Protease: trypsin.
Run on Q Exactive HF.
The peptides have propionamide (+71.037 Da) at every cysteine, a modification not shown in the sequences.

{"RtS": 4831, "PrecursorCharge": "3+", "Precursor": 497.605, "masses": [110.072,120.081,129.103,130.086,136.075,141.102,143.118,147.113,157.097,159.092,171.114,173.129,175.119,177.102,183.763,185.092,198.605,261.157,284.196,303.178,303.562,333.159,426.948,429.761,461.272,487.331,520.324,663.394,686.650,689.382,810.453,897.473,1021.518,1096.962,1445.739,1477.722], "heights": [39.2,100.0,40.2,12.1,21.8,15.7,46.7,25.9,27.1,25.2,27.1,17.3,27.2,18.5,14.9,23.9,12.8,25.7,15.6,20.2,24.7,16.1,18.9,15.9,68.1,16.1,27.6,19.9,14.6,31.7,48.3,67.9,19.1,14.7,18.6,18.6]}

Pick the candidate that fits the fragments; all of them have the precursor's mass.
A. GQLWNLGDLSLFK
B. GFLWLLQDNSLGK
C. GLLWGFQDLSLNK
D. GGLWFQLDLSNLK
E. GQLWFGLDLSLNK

Option C.

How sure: 99%
Peak identities: [(120.081, "imm F"), (461.272, "y4"), (143.118, "a2"), (129.103, "y1-H2O"), (689.382, "y6"), (171.114, "b2"), (147.113, "y1"), (261.157, "y2"), (159.092, "imm W"), (1021.518, "y9"), (333.159, "int. GFQ"), (284.196, "b3"), (130.086, "y1-NH3")]